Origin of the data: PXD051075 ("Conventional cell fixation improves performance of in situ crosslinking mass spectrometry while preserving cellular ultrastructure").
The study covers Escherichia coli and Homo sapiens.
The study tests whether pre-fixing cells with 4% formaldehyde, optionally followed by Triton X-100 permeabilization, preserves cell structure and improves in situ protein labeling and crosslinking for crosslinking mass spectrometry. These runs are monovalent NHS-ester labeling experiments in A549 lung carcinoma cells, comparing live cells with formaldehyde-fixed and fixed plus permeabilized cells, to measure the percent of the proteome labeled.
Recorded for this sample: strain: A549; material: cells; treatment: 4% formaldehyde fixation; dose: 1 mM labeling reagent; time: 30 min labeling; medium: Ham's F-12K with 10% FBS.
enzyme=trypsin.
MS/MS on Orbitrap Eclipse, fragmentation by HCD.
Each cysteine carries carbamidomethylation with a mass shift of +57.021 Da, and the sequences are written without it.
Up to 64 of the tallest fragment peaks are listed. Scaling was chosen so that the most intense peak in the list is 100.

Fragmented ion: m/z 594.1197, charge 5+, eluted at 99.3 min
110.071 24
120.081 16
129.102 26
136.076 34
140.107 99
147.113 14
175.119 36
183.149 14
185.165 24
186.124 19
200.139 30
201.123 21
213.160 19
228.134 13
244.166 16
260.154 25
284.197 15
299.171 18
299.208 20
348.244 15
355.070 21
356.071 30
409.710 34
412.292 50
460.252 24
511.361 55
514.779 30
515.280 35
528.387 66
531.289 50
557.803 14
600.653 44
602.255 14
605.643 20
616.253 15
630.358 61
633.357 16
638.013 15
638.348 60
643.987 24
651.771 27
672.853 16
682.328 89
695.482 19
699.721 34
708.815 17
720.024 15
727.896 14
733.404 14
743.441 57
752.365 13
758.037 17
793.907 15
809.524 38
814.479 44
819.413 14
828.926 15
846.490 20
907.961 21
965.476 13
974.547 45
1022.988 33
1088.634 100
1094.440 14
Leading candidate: KAVIVK[+56.0262]NIDDGTSDRPYSHALVAGIDR
Probability: 90%
Could also be: none found
Modifications: propionylation on K6 | Theoretical neutral mass: 2965.5621 Da | Precursor error: -0.0 ppm | Explained intensity: 49% | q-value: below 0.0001 | Protein match: Large ribosomal subunit protein eL27 (RPL27, P61353) | Position in protein: 22-48 | Protein's organism: Homo sapiens | Order taken from the database: K1-A2, G11-T12, S13-D14, R15-H19, G24-D26
Annotation:
110.071 24 Imm-H
120.081 16 n/a
129.102 26 n/a
136.076 34 Imm-Y
140.107 99 n/a
147.113 14 n/a
175.119 36 y1
183.149 14 n/a
185.165 24 int VI-CO
186.124 19 n/a
200.139 30 b2
201.123 21 n/a
213.160 19 int VI
228.134 13 int NI
244.166 16 n/a
260.154 25 n/a
284.197 15 int VK[+56.0262]
299.171 18 int K[+56.0262]N
299.208 20 b3
348.244 15 b6++
355.070 21 n/a
356.071 30 n/a
409.710 34 n/a
412.292 50 b4
460.252 24 y4
511.361 55 b5
514.779 30 n/a
515.280 35 n/a
528.387 66 n/a
531.289 50 y5
557.803 14 n/a
600.653 44 n/a
602.255 14 n/a
605.643 20 y17+++
616.253 15 n/a
630.358 61 y6
633.357 16 n/a
638.013 15 n/a
638.348 60 n/a
643.987 24 y18+++
651.771 27 n/a
672.853 16 n/a
682.328 89 y19+++
695.482 19 b6
699.721 34 n/a
708.815 17 n/a
720.024 15 y20+++
727.896 14 y13++
733.404 14 n/a
743.441 57 y7
752.365 13 n/a
758.037 17 y21+++
793.907 15 n/a
809.524 38 b7
814.479 44 y8
819.413 14 y22+++
828.926 15 y15++
846.490 20 n/a
907.961 21 y17++
965.476 13 y18++
974.547 45 n/a
1022.988 33 y19++
1088.634 100 n/a
1094.440 14 n/a